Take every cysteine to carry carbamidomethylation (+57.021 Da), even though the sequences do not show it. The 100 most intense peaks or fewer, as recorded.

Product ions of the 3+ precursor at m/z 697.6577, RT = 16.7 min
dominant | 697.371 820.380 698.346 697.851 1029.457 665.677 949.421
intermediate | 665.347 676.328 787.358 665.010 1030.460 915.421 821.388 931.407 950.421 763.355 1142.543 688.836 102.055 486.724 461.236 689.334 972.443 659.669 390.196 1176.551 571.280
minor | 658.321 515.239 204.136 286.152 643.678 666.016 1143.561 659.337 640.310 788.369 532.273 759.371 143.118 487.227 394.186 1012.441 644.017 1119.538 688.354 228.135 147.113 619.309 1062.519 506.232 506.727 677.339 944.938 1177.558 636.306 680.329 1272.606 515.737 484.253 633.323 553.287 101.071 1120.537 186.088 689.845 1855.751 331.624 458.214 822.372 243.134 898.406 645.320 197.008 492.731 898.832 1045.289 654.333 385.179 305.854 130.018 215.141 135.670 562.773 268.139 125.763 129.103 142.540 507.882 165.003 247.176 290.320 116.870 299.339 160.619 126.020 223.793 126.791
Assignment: REPTSSEQGGLEGSGSAAGEGK, probability 0.99
PTMs: none
Calculated mass: 2089.9512 Da
Source protein: UBX domain-containing protein 1 (UBXN1, Q04323)
Measured neutral mass: 2089.951 Da
Peak assignments: Q immonium = 101.07, E immonium = 102.06, y1-H2O = 129.10, y1 = 147.11, int(QG) = 186.09, y2 = 204.14, int(LE-CO) = 215.14, int(GGL) = 228.14, int(LE) = 243.13, b2-H2O = 268.14, b2 = 286.15, b7-H2O++ = 385.18, y4 = 390.20, b7++ = 394.19, b8++ = 458.21, y5 = 461.24, b4 = 484.25, b9++ = 486.72, b9++ isotope = 487.23, b10-H2O++ = 506.23, b10-NH3++ = 506.73, b10++ = 515.24, b10++ isotope = 515.74, y6 = 532.27, b11-H2O++ = 562.77, b5 = 571.28, y7 = 619.31, b12++ = 636.31, b6-H2O = 640.31, b6 = 658.32, y8 = 676.33, y9 = 763.36, b7 = 787.36, b7 isotope = 788.37, y10 = 820.38, y10 isotope = 821.39, b8-NH3 = 898.41, b8 = 915.42, y11-H2O = 931.41, y11 = 949.42, y11 isotope = 950.42, b9 = 972.44, b10-NH3 = 1012.44, b10 = 1029.46, b10 isotope = 1030.46, y12 = 1062.52, y13 = 1119.54, y13 isotope = 1120.54, b11 = 1142.54, y14 = 1176.55, y14 isotope = 1177.56

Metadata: Sample from Homo sapiens. Note that fragmentation was by HCD.